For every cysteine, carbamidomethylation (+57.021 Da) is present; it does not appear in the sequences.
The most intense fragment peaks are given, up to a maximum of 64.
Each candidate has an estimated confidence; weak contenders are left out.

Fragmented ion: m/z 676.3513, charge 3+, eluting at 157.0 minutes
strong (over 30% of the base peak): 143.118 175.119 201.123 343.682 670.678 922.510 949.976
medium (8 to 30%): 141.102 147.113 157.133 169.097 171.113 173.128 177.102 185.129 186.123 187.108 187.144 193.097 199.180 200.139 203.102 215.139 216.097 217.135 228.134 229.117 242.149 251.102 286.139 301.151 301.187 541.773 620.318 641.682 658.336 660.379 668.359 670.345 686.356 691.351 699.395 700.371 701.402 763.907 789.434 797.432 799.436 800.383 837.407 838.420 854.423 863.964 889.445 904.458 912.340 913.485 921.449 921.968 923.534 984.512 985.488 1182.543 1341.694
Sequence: KGDEAEAVILSIDPERER - almost certain, 99%
PTMs: none
Formula: C85H143N25O32
Theoretical neutral mass: 2026.0331 Da
Error: -0.5 ppm
Backbone bonds with an ion: 9 of 17
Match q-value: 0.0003
Observed mass: 2026.032 Da
Stretches of unproven order: A7-V8, I9-D13, P14-E17
Peak annotations: 143.118 -> internal AV-CO; 169.097 -> b2-NH3; 171.113 -> internal AV; 173.128 -> internal LS-CO; 175.119 -> y1; 186.123 -> b2; 201.123 -> internal LS; 229.117 -> internal ID; 301.151 -> b3; 343.682 -> y5^2; 668.359 -> y5-H2O; 670.345 -> precursor-H2O^3; 670.678 -> precursor-NH3^3; 686.356 -> y5; 699.395 -> y12^2; 763.907 -> y13^2; 799.436 -> y14^2; 800.383 -> b8; 863.964 -> y15^2; 921.449 -> y16^2; 949.976 -> y17^2; 1341.694 -> b13

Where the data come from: Sample details: organism: Synechococcus; treatment: cyanophage infection. Protein digestion was performed with trypsin. Fragmentation by HCD; spectra measured on Q Exactive.